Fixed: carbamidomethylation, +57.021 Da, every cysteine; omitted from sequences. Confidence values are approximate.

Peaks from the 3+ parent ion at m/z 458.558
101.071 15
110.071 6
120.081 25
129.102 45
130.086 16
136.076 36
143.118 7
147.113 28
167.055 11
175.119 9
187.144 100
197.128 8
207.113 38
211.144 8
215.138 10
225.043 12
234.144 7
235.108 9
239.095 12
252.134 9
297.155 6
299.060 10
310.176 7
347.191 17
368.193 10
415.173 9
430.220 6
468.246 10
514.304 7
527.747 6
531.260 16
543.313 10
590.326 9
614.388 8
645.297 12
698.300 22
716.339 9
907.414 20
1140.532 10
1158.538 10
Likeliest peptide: FINLTSDEGYSK
Conf.: 90%
Close rivals: none
Modified residues: none | Share of listed intensity explained: 30% | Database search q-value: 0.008 | Source protein: Uncharacterized protein (SAMN05444388_101917, A0A1M5HM32) | Observed mass: 1372.652 Da
What each peak is: {"120.081": "immonium F", "129.102": "y(1)-H2O+", "130.086": "y(1)-NH3+", "136.076": "immonium Y", "147.113": "y(1)+", "234.144": "y(2)+", "698.300": "y(6)+", "1140.532": "b(10)+"}

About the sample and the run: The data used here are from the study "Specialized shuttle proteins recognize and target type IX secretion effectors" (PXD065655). The material is from Flavobacterium johnsoniae. Recorded for this sample: strain: CJ1827 (streptomycin-resistant derivative of ATCC 17061); material: cell lysate; medium: Casitone Yeast Extract (CYE); extract: anti-GFP co-immunoprecipitation after DSSO cross-linking. The protein sample was treated with trypsin for digestion. Instrument: Q Exactive Plus. The software merged each recognised isotope cluster into one peak at charge 1.